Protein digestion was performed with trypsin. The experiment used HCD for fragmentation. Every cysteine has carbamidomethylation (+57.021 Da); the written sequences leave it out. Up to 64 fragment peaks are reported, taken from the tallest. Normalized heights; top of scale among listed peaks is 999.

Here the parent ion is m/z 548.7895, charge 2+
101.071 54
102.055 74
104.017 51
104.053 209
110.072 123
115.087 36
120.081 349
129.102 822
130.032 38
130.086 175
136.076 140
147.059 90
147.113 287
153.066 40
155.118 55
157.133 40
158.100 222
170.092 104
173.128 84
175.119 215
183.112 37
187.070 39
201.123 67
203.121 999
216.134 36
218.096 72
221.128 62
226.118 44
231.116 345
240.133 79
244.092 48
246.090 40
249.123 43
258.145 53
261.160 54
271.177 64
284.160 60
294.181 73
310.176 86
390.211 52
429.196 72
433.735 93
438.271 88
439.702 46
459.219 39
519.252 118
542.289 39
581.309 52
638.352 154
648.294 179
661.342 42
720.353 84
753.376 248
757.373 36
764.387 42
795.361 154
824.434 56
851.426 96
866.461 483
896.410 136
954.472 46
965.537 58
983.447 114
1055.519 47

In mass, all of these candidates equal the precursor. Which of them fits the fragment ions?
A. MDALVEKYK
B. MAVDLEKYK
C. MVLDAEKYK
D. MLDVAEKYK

Answer: C
Count the b and y ions that match: 5 for A, 5 for B, 10 for C and 7 for D.

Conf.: very strong
Assignments: 102.055: imm(E), 104.053: imm(M), 129.102: y1-H2O, 130.086: y1-NH3, 136.076: imm(Y), 147.113: y1, 187.070: int(DA), 203.121: a2, 231.116: b2, 240.133: int(EK-H2O), 258.145: int(EK), 284.160: y4²⁺, 310.176: y2, 429.196: int(LDAE), 433.735: y7²⁺, 438.271: y3, 638.352: y5, 753.376: y6, 866.461: y7, 965.537: y8